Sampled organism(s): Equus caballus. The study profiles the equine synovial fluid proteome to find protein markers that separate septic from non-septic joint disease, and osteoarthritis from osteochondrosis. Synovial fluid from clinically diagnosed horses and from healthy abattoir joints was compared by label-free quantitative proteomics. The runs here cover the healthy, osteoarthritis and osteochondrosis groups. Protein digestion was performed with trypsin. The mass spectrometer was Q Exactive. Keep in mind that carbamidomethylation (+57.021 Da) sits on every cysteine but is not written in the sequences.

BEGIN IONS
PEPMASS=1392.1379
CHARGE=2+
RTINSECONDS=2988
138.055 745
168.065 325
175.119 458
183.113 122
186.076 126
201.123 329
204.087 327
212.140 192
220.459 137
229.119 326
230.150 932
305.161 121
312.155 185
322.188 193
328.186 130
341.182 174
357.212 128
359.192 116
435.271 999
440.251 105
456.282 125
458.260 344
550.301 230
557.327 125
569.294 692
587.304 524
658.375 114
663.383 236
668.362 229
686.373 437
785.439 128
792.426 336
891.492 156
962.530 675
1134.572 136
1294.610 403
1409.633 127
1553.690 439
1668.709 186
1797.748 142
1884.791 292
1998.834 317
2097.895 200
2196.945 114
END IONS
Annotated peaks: y(1) at 175.119, a(2) at 201.123, int. TK-H2O at 212.140, b(2) at 229.119, int. TK at 230.150, y(2)-NH3 at 305.161, b(3)-H2O at 312.155, y(2) at 322.188, int. EVV at 328.186, int. TKE-H2O at 341.182, int. KEV at 357.212, int. TKE at 359.192, y(3) at 435.271, b(4)-H2O at 440.251, int. KEVV at 456.282, b(4) at 458.260, y(4) at 550.301, b(5)-H2O at 569.294, b(5) at 587.304, a(6) at 658.375, y(5) at 663.383, b(6)-H2O at 668.362, b(6) at 686.373, b(7) at 785.439, y(6) at 792.426, y(7) at 891.492, y(8) at 962.530, y(10) at 1134.572, y(11) at 1294.610, y(12) at 1409.633, y(14) at 1553.690, y(15) at 1668.709, y(16) at 1797.748, y(17) at 1884.791, y(18) at 1998.834, y(19) at 2097.895
Rank 1: EVTKEVVNSEDGSDCGDAVELDLFR
Match confidence: 99%
Calculated monoisotopic mass: 2782.2603 Da
Explained intensity: 84%
Bond coverage: 20 of 24
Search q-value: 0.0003
Neutral mass: 2782.261 Da
Stretches of unproven order: E1-V2, T3-K4, G12-S13, G16-D17